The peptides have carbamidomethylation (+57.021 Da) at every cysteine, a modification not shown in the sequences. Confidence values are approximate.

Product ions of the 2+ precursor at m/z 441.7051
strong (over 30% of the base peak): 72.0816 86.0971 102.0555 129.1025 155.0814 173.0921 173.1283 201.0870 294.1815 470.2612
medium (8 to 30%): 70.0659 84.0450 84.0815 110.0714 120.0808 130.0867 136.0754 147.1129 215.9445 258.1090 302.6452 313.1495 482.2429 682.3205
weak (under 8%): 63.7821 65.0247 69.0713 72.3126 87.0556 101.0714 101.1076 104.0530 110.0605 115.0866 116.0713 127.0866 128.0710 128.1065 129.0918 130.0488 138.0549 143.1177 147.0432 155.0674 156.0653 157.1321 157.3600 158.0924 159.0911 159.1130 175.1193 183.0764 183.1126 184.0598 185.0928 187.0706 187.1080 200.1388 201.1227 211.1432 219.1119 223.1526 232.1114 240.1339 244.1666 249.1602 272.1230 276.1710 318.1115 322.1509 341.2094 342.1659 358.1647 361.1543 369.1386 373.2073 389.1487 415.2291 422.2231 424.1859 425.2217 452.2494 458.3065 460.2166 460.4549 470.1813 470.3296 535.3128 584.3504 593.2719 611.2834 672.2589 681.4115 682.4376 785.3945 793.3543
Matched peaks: 147.1129 -> y1 +K | 294.1815 -> y2 +F | 425.2217 -> y3 +M | 482.2429 -> y4 +G | 611.2834 -> y5 +E | 682.3205 -> y6 +A | 201.0870 -> b2 +AE | 272.1230 -> b3 +A | 129.1025 -> y1-H2O | 130.0867 -> y1-NH3 | 276.1710 -> y2-H2O | 593.2719 -> y5-H2O | 793.3543 -> y7-H2O | 183.0764 -> b2-H2O | 173.0921 -> a2 | 258.1090 -> internal-AEG | 318.1115 -> internal-EGM | 389.1487 -> internal-AEGM | 84.0450 -> Imm-E-H2O | 84.0815 -> Imm-K-NH3 | 101.1076 -> Imm-K | 102.0555 -> Imm-E | 104.0530 -> Imm-M | 120.0808 -> Imm-F
Peptide call: AEAEGMFK [confident, 99%]
Modifications: none; Monoisotopic mass: 881.3953 Da; Matched intensity: 53%; Protein: Sarcoplasmic calcium binding protein (EmuJ_000184100, A0A087W0L2); Order not shown by the fragments: A1-E2

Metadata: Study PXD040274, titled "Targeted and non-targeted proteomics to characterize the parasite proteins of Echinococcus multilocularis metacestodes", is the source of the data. Organism of origin: Echinococcus multilocularis. Sample details: material: metacestode vesicle tissue; method: nanoLC C18, Q Exactive, data-dependent label-free. Proteins were proteolysed with trypsin. Dissociation method: HCD.